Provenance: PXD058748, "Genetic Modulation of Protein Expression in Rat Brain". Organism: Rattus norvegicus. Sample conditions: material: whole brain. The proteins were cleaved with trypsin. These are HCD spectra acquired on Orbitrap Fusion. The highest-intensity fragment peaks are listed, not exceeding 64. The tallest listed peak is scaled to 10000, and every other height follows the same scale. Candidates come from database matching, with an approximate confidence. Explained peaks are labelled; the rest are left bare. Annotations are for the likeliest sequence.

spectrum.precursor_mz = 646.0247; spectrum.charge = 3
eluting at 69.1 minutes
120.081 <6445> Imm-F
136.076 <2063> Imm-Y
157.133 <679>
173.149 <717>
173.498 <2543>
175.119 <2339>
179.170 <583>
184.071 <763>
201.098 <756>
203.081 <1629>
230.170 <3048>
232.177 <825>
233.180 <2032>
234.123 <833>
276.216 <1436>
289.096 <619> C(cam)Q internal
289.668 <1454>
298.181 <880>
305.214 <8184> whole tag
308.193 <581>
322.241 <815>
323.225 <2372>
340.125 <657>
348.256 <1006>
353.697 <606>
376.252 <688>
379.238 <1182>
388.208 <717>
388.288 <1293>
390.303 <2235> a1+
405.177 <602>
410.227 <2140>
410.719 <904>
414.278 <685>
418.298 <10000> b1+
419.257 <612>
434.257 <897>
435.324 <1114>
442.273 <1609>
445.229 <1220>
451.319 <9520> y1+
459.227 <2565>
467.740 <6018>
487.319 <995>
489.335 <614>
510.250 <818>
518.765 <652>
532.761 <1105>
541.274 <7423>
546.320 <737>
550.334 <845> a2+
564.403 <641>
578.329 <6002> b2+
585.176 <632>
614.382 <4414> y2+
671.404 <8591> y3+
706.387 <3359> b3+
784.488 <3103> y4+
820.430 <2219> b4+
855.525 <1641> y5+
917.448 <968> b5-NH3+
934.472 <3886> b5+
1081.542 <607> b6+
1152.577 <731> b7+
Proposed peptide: (tmtpro)-LC(cam)QNNFALGYK(tmtpro), probability 99%
Modifications: a TMTpro tag on the N-terminus, carbamidomethylation on C2 and a TMTpro tag on K11 | Calculated mass: 1935.0533 Da | Precursor mass error: -0.6 ppm | Share of listed intensity explained: 55% | Bonds covered: 10 of 10 | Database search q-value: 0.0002 | Taxon: Rattus norvegicus